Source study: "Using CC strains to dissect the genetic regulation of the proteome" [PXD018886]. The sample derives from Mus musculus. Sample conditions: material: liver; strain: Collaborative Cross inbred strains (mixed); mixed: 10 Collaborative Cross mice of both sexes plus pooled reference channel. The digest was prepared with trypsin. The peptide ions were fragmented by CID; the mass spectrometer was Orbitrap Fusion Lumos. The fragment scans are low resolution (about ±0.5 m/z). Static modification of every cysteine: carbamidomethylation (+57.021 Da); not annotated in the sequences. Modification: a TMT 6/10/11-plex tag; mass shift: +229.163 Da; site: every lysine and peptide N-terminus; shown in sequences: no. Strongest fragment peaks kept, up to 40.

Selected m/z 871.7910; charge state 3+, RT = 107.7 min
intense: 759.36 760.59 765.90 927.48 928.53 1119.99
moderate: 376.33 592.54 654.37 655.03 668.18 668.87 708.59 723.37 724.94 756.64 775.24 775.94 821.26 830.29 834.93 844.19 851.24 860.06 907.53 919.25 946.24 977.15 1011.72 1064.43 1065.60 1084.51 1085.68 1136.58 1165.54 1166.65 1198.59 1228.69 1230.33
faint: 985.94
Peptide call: IMGLDLPDGGHLTHGFMTDK (confidence 99%)
Modified residues: only the fixed ones
Calculated mass: 2612.3497 Da
Mass error: +0.6 ppm
Bonds covered: 11 of 19
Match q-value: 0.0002
Measured neutral mass: 2612.351 Da
Marked peaks:
376.33  y1
668.18  b11++
708.59  y10++ or b18+++
723.37  y4
724.94  b12++
759.36  b5
775.24  b13++
834.93  b14-H2O++
844.19  b14++
927.48  y6
946.24  b16++
985.94  y16++
1011.72  b17++
1064.43  y7
1065.60  y7 13C
1084.51  b8
1085.68  b8 13C
1119.99  b19++
1165.54  y8
1198.59  b10